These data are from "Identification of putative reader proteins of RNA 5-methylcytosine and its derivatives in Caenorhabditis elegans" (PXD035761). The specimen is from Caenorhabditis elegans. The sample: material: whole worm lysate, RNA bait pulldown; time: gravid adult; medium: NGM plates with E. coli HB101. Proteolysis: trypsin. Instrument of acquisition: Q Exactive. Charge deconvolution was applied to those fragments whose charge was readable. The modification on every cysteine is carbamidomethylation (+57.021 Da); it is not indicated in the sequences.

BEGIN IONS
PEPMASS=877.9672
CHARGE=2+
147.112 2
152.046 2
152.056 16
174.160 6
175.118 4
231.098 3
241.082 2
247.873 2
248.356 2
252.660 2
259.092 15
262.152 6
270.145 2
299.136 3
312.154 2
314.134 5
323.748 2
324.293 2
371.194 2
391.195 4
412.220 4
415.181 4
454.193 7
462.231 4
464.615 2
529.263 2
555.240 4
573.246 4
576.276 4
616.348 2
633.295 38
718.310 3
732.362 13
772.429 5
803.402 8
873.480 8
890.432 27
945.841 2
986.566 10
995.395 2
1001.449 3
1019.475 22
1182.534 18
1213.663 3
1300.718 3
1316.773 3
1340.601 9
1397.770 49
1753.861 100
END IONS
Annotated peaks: y1 (175.12); y8 (772.43); y9 (873.48); y10 (986.57); y14 (1300.72); y15 (1397.77); b2 (259.09); b2-H2O (241.08); a2 (231.10); internal PSGG (299.14); internal PSGGI (412.22)
Proposed sequence: EEVPSGGILTGVGIVS[+27.9949]GR
Match confidence: 35%
Precursor neutral mass: 1753.920 Da